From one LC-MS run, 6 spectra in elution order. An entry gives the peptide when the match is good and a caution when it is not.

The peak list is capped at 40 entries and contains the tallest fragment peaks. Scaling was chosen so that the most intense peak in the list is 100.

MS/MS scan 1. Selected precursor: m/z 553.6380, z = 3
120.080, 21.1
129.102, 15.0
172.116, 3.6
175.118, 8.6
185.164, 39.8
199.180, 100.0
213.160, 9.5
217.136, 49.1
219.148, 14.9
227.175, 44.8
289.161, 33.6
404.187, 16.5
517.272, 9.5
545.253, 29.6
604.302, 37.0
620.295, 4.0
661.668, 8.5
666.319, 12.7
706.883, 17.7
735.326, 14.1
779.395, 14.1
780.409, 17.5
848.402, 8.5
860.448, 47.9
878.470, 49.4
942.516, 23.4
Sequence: VFLRPGTGNISIN(+0.98)NR [probable, 90%]; VFLRPGTGNISINN(+0.98)R [outside chance, 5%]
These differ only in where the modification sits.
Matched peaks, assuming the first: 604.30 -> y5, 289.16 -> y2, 942.52 -> b9, 120.08 -> imm F, 706.88 -> y13(2+), 780.41 -> y14(2+), 404.19 -> y3, 219.15 -> a2, 517.27 -> y4, 175.12 -> y1

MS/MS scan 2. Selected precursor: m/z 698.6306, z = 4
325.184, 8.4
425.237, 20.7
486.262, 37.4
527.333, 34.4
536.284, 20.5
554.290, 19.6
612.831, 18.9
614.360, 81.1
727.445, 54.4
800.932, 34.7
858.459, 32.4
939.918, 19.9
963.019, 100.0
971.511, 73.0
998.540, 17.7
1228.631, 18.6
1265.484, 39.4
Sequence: QVAPSAIQAPINPFKPKELDEAGIEK isolated at M+1 [uncertain, 45%]; QVAPSAIQAPINPFKPKALDEEGIEK isolated at M+1 [outside chance, 15%]; another sequence or form [uncertain, 40%]
More than one peptide fits the precursor and some of the fragments.
Matched peaks, assuming the first: 963.02 -> y17(2+), 800.93 -> y14(2+), 536.28 -> b6-H2O, 554.29 -> b6, 1228.63 -> y11, 998.54 -> y18(2+), 325.18 -> internal PIN

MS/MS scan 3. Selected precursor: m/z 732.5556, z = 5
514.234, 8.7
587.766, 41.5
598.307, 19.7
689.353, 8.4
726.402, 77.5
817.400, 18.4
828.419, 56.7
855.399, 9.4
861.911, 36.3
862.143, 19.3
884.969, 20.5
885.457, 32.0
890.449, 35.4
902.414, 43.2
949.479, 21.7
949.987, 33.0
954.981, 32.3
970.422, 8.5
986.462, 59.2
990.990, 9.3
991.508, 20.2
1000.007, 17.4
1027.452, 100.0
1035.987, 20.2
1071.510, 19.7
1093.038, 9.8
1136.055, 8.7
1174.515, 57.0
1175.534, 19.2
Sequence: VLAAM(+15.99)FADDRHFAHHPALPAVAQFGDEGAANHTR isolated at M+2 [uncertain, 45%]; VLAAM(+15.99)FADDRHFAHHPALPAVAQ(+0.98)FGDEGAANHTR isolated at M+1 [outside chance, 10%]; VLAAM(+15.99)FSNEQHFAHHPALPAVAQFGDEGAANHTR isolated at M+1 [outside chance, 5%]; another sequence or form [uncertain, 40%]
Matched peaks, assuming the first: 1027.45 -> y10, 1174.52 -> y11, 828.42 -> b23(3+), 587.77 -> y11(2+), 598.31 -> y5, 817.40 -> b8-H2O, 1000.01 -> b18-H2O(2+), 1093.04 -> b20(2+), 855.40 -> y8, 514.23 -> y10(2+), 970.42 -> y9

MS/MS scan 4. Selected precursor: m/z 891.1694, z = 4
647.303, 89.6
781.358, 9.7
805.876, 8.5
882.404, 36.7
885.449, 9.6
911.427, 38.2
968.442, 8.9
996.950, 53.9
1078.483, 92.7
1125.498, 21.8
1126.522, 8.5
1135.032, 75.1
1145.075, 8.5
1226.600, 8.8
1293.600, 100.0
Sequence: GVRPDMVTDQTSAHDPLN(+0.98)GYLPAGWTWEQYR [favoured, 65%]; GVRPDMVTDQ(+0.98)TSAHDPLNGYLPAGWTWEQYR [outside chance, 20%]; another sequence or form [outside chance, 15%]
These differ only in where the modification sits.
Matched peaks, assuming the first: 1293.60 -> y10, 1078.48 -> b20(2+), 647.30 -> y10(2+), 1135.03 -> b21(2+), 996.95 -> b19(2+), 882.40 -> y6, 1125.50 -> y8, 781.36 -> y5, 968.44 -> b18(2+), 1126.52 -> b21-NH3(2+)

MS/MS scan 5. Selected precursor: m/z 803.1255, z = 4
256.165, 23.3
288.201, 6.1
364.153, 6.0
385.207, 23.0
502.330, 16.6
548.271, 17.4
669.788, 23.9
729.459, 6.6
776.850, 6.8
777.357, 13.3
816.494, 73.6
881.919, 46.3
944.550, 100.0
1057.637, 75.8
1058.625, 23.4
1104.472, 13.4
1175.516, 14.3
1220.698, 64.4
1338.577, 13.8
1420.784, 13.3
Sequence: LGKELWTDMGEGEPLTLYAAYNEHDEAR isolated at M+1 [uncertain, 60%]; another sequence or form [uncertain, 40%]
Matched peaks: 881.92 -> y15(2+), 669.79 -> y11(2+), 1175.52 -> y10, 1338.58 -> y11, 1104.47 -> y9, 777.36 -> y13(2+) 13C, 776.85 -> y13(2+)

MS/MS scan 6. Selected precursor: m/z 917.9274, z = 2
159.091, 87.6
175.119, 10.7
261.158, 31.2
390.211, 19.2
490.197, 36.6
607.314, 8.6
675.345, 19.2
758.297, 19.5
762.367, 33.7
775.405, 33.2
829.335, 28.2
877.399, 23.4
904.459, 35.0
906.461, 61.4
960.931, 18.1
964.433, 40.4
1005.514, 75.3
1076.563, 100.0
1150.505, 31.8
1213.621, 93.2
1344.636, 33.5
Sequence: SAMEAMHAVMGELMGLR isolated at M+1 [probable, 90%]
Matched peaks: 1076.56 -> y10, 1213.62 -> y11, 1005.51 -> y9, 906.46 -> y8, 490.20 -> b5, 829.34 -> b8, 758.30 -> b7, 175.12 -> y1, 607.31 -> y11(2+)

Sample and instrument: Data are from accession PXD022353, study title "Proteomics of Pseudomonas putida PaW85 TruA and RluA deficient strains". Species: Pseudomonas putida KT2440. The sample: strain: PaW85 (KT2440 isogenic); material: whole cells; genotype: truA deletion; medium: M9 glucose + casamino acids; time: mid-log phase. Digested with trypsin. What were the spectra measured on? LTQ Orbitrap XL.